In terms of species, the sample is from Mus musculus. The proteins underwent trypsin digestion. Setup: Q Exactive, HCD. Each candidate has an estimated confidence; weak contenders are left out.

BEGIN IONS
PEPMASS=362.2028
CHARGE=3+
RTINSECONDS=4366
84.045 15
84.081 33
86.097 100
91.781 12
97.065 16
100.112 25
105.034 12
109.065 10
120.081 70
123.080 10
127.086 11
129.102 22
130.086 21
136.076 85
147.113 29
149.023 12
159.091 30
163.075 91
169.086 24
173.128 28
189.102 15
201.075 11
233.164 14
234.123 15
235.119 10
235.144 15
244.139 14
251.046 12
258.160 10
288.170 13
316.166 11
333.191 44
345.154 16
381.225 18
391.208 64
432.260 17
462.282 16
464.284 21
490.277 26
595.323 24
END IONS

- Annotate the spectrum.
  147.113 y(1) +K, 333.191 y(2) +W, 432.260 y(3) +V, 595.323 y(4) +Y, 244.139 b(2) +RS, 391.208 b(3) +F, 490.277 b(4) +V, 129.102 y(1)-18, 130.086 y(1)-17, 316.166 y(2)-17, 462.282 a(4), 84.081 immonium K-17, 120.081 immonium F, 136.076 immonium Y, 159.091 immonium W

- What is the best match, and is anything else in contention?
  RSFVYVWK, almost certain, 99%

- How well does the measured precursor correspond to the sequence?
  The computed m/z is 362.2028; the error is therefore 0.0 ppm.

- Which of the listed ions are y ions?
  y1, y2, y3 and y4.

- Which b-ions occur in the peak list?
  b2, b3 and b4.

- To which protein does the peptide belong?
  Melanocyte protein PMEL (Pmel, Q60696), residues 146 to 153.